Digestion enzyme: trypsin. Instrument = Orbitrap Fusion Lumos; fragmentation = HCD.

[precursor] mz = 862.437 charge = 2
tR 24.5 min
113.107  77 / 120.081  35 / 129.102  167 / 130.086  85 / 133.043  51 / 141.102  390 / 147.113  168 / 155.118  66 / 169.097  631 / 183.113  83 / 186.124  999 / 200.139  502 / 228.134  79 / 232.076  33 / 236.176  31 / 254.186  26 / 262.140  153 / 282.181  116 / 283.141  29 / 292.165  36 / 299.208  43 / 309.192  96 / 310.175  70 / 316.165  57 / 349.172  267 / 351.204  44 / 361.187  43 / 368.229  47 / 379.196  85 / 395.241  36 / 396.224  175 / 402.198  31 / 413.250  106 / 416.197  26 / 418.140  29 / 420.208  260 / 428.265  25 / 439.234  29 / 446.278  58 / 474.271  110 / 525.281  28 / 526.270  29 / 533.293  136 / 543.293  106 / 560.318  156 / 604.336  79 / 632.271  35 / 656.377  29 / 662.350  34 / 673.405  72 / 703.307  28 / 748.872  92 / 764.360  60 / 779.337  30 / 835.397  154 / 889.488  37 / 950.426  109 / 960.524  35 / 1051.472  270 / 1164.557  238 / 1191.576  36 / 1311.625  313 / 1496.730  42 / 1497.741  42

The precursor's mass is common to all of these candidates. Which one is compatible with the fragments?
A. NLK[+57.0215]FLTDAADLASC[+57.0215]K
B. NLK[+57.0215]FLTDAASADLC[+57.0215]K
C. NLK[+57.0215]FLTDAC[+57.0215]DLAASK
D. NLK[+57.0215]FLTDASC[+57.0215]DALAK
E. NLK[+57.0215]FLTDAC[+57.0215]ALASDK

NLK[+57.0215]FLTDAC[+57.0215]ALASDK, option E.

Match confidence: 90%
Peak labels:
ion	m/z
y1	147.113
y2	262.140
y3	349.172
y4	420.208
y5	533.293
y6	604.336
y7	764.360
y8	835.397
y9	950.426
y10	1051.472
y11	1164.557
y12	1311.625
y13	1496.730
y13++	748.872
b2	228.134
b3	413.250
b4	560.318
b5	673.405
b10	1191.576
y1-H2O	129.102
y1-NH3	130.086
y4-H2O	402.198
b3-H2O	395.241
b3-NH3	396.224
b4-NH3	543.293
b5-NH3	656.377
a2	200.139
int AC[+57.0215]	232.076
int LK[+57.0215]	299.208
int AC[+57.0215]AL	416.197
int DAC[+57.0215]A	418.140
int LK[+57.0215]F	446.278
imm. F	120.081
imm. C(cam)	133.043
y13 isotope	1497.741